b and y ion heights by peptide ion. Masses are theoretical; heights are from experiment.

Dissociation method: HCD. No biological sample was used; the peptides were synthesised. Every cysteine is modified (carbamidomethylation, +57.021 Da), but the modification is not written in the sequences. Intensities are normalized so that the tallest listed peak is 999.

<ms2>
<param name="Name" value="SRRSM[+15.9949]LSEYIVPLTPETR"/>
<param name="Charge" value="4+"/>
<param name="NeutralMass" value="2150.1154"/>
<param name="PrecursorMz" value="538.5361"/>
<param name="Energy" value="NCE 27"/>
<mass_to_charge>175.1190 251.6346 276.1666 302.1585 405.2092 407.2269 446.8993 456.7611 482.2375 502.2620 563.7691 603.3097 620.3112 669.8453 716.3937 774.9138 813.4465 825.4376</mass_to_charge>
<intensity>10 70 40 20 10 310 20 30 60 280 410 190 999 819 70 100 500 30</intensity>
<assignment>"y1" "y4++" "y2" "y5++" "y3" "y7++" "b11+++" "y8++" "b8++" "y4" "b9++" "y5" "b10++" "b11++" "y6" "b13++" "y7" "b14++"</assignment>
</ms2>

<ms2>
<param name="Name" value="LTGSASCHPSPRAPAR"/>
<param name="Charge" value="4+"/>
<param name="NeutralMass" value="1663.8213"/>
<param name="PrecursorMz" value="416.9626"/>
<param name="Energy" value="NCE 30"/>
<mass_to_charge>175.1190 215.1390 330.1860 334.2036 343.2088 377.7196 383.5296 412.5403 414.2459 426.2459 436.2193 465.2299 484.2371 494.7754 517.9197 574.7907 618.3068 653.8253 697.3413 725.8521 851.4846</mass_to_charge>
<intensity>110 110 30 30 10 50 70 170 20 899 200 220 320 440 90 430 999 649 370 180 30</intensity>
<assignment>"y1" "b2" "y9+++" "y6++" "y3" "y7++" "y10+++" "y11+++" "y4" "y8++" "y12+++" "y13+++" "y14+++" "y9++" "y15+++" "y10++" "y11++" "y12++" "y13++" "y14++" "y8"</assignment>
</ms2>

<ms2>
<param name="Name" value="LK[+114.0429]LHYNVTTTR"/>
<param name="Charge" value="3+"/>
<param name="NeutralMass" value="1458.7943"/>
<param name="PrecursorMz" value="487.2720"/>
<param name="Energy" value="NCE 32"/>
<mass_to_charge>175.1190 276.1666 289.1689 303.6897 356.2292 377.2143 385.2214 427.7220 442.2429 478.2620 491.7771 496.2514 542.3009 552.7935 577.3304 606.3722 673.8624 691.3734 769.4355 854.4366 883.4785 991.4955 1104.5796</mass_to_charge>
<intensity>100 70 10 60 80 340 70 10 220 999 30 410 10 330 390 230 390 569 50 509 70 150 60</intensity>
<assignment>"y1" "y2" "y5++" "b4++" "b2" "y3" "b5++" "y7++" "b6++" "y4" "b7++" "y8++" "b8++" "y9++" "y5" "b4" "y10++" "y6" "b5" "y7" "b6" "y8" "y9"</assignment>
</ms2>

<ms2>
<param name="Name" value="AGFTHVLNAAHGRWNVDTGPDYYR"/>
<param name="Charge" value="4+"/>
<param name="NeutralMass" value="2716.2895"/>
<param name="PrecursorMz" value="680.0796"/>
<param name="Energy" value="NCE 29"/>
<mass_to_charge>129.0659 175.1190 276.1343 338.1823 357.1663 377.1819 385.6770 420.7218 436.2009 456.2403 501.2456 514.2408 544.9429 560.2883 577.9657 579.2693 602.9484 613.3093 616.3080 626.6274 649.9906 668.9977 702.3364 713.3253 726.3933 735.3593 739.6910 770.3468 771.3602 781.0455 799.8710 814.7281 816.9108 840.4363 863.7509 866.4449 868.4004 871.3945 882.7581 903.9189 911.4734 923.9584 939.4375 974.4822 982.5105 986.4214 996.4590 1002.9930 1053.0010 1102.5353</mass_to_charge>
<intensity>53 158 105 158 631 105 210 158 105 105 579 158 210 105 105 421 53 263 683 53 158 158 158 579 158 263 53 473 315 526 683 315 263 210 158 158 999 631 158 210 263 210 158 105 210 263 158 105 210 105</intensity>
<assignment>"b2" "y1" "b3" "y2" "y5++" "b4" "y6++" "b8++" "y7++" "b9++" "y3" "b5" "b15+++" "b11++" "b16+++" "y14+++" "y15+++" "b6" "b17+++" "y16+++" "b18+++" "b19+++" "y18+++" "y5" "b7" "y19+++" "b21+++" "y6" "y12++" "y20+++" "y13++" "y21+++" "b15++" "b8" "y22+++" "b16++" "y14++" "y7" "y23+++" "y15++" "b9" "b17++" "y16++" "b18++" "b10" "y8" "y17++" "b19++" "y18++" "y19++"</assignment>
</ms2>

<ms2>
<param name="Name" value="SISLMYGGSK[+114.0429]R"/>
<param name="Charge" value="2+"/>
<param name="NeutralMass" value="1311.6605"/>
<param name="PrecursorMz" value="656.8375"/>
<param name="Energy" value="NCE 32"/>
<mass_to_charge>175.1190 201.1234 288.1554 391.2012 401.2395 417.2568 456.7214 504.2889 556.7795 561.3104 618.3318 781.3951 912.4356 1025.5197 1112.5518</mass_to_charge>
<intensity>80 330 200 20 70 20 50 30 40 180 659 999 679 150 390</intensity>
<assignment>"y1" "b2" "b3" "y6++" "b4" "y2" "y7++" "y3" "y9++" "y4" "y5" "y6" "y7" "y8" "y9"</assignment>
</ms2>

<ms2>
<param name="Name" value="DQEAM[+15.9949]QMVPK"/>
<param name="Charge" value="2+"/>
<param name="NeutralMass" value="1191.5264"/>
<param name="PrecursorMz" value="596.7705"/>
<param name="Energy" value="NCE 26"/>
<mass_to_charge>147.1128 244.0928 244.1656 343.2340 373.1354 444.1725 474.2745 539.2570 591.2079 602.3331 719.2665 749.3685 820.4056 850.3069 949.4482</mass_to_charge>
<intensity>60 400 999 130 130 50 30 20 30 70 40 150 300 100 509</intensity>
<assignment>"y1" "b2" "y2" "y3" "b3" "b4" "y4" "y9++" "b5" "y5" "b6" "y6" "y7" "b7" "y8"</assignment>
</ms2>

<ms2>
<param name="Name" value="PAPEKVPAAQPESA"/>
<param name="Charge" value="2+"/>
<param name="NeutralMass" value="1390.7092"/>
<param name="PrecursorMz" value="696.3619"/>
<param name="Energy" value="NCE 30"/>
<mass_to_charge>169.0972 177.0870 306.1296 403.1823 495.2744 531.2409 543.8007 608.3220 612.3170 622.3559 651.8381 790.4457 861.4828 989.5414 1215.6368 1223.6266</mass_to_charge>
<intensity>320 90 30 999 120 30 50 110 20 50 70 20 50 609 20 60</intensity>
<assignment>"b2" "y2" "y3" "y4" "b10++" "y5" "b11++" "b12++" "y12++" "b6" "b13++" "b8" "b9" "b10" "b12" "y12"</assignment>
</ms2>

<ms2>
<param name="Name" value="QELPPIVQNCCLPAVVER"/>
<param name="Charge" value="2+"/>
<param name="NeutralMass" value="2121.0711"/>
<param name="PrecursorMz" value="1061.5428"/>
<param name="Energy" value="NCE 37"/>
<mass_to_charge>175.1190 258.1085 304.1616 371.1925 403.2299 502.2984 670.3882 783.4723 876.4502 943.5030 1103.5336 1217.5765 1345.6351 1444.7035 1557.7876 1654.8403</mass_to_charge>
<intensity>649 749 160 320 340 110 999 270 879 300 420 609 709 669 80 390</intensity>
<assignment>"y1" "b2" "y2" "b3" "y3" "y4" "y6" "y7" "y15++" "y8" "y9" "y10" "y11" "y12" "y13" "y14"</assignment>
</ms2>

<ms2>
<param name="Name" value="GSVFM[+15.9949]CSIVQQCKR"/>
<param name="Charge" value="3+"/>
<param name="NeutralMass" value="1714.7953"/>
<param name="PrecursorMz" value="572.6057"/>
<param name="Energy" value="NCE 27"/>
<mass_to_charge>145.0608 175.1190 244.1292 409.7187 463.2446 466.2607 509.7768 589.7921 591.3032 663.3098 719.3617 736.8440 786.3782 818.4301 931.5142 1018.5462 1178.5769</mass_to_charge>
<intensity>40 90 80 40 40 60 60 390 90 559 120 999 140 100 40 30 60</intensity>
<assignment>"b2" "y1" "b3" "y6++" "y3" "y7++" "y8++" "y9++" "y4" "y10++" "y5" "y11++" "y12++" "y6" "y7" "y8" "y9"</assignment>
</ms2>

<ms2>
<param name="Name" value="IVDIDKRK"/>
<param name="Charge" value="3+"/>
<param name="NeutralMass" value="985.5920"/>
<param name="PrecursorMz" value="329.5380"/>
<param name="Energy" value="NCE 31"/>
<mass_to_charge>147.1128 213.1598 216.1581 273.6715 303.2139 330.2136 387.7271 431.3089 437.2613 546.3358 659.4199 774.4468</mass_to_charge>
<intensity>150 60 90 100 410 539 849 929 569 999 330 500</intensity>
<assignment>"y1" "b2" "y3++" "y4++" "y2" "y5++" "y6++" "y3" "y7++" "y4" "y5" "y6"</assignment>
</ms2>

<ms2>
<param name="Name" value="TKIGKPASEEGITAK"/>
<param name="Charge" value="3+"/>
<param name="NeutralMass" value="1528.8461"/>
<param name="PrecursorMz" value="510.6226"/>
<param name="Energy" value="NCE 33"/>
<mass_to_charge>147.1128 218.1499 230.1499 319.1976 343.2340 400.2554 432.2816 489.3031 501.7588 521.2824 528.3504 549.7931 565.8062 594.3170 606.3351 618.3457 650.8590 656.8590 696.4403 714.9065 747.3883 834.4203 905.4575 1002.5102 1098.5790 1187.6266</mass_to_charge>
<intensity>120 100 380 140 140 20 10 150 529 10 30 50 170 260 20 140 669 10 10 60 70 210 120 999 20 20</intensity>
<assignment>"y1" "y2" "b2" "y3" "b3" "b4" "y4" "y5" "y10++" "b10++" "b5" "b11++" "y11++" "y12++" "b12++" "y6" "y13++" "b13++" "b7" "y14++" "y7" "y8" "y9" "y10" "b11" "y12"</assignment>
</ms2>

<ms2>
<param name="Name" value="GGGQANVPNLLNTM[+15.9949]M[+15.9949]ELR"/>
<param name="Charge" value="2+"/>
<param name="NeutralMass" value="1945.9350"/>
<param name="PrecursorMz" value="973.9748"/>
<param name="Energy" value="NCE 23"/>
<mass_to_charge>175.1190 300.1302 371.1674 485.2103 584.2787 681.3315 682.3391 711.3164 731.8733 812.3641 824.4133 908.4584 916.9533 926.4070 1021.5425 1039.4911 1152.5752 1363.6708 1462.7393 1576.7822</mass_to_charge>
<intensity>40 30 40 40 549 10 80 20 20 50 50 50 20 110 60 100 30 999 60 30</intensity>
<assignment>"y1" "b4" "b5" "b6" "b7" "b8" "y11++" "y5" "y12++" "y6" "y14++" "b10" "y16++" "y7" "b11" "y8" "y9" "y11" "y12" "y13"</assignment>
</ms2>

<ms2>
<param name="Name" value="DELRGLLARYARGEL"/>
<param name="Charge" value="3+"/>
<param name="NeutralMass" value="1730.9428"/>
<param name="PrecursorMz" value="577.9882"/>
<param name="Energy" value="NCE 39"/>
<mass_to_charge>132.1019 245.0768 286.1454 342.6874 358.1609 399.2294 432.7379 468.2565 474.2671 512.7985 514.2620 524.7985 545.3042 571.2834 581.3406 594.3302 609.8513 629.8488 684.3675 687.9019 708.3675 797.4516 868.4887</mass_to_charge>
<intensity>446 767 18 36 36 36 36 161 89 285 125 232 303 178 107 36 999 89 571 36 535 250 89</intensity>
<assignment>"y1" "b2" "b5++" "b6++" "b3" "b7++" "y7++" "y8++" "y4" "b9++" "b4" "y9++" "y5" "b5" "y10++" "b10++" "y11++" "b11++" "b6" "y12++" "y6" "b7" "b8"</assignment>
</ms2>

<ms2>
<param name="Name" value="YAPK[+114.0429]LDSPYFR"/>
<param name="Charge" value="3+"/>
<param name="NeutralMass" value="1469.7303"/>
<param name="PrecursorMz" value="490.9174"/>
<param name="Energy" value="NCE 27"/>
<mass_to_charge>175.1190 235.1077 291.6554 322.1874 335.1714 401.7083 445.2243 485.2507 570.2958 574.2984 582.3035 618.8222 654.3408 669.3355 687.3824 784.3624 802.4094 889.4414 897.4465</mass_to_charge>
<intensity>30 300 390 90 70 10 10 180 40 20 370 999 50 140 10 80 10 20 50</intensity>
<assignment>"y1" "b2" "y4++" "y2" "y5++" "b6++" "b7++" "y3" "y8++" "b4" "y4" "y9++" "y10++" "y5" "b5" "y6" "b6" "b7" "y7"</assignment>
</ms2>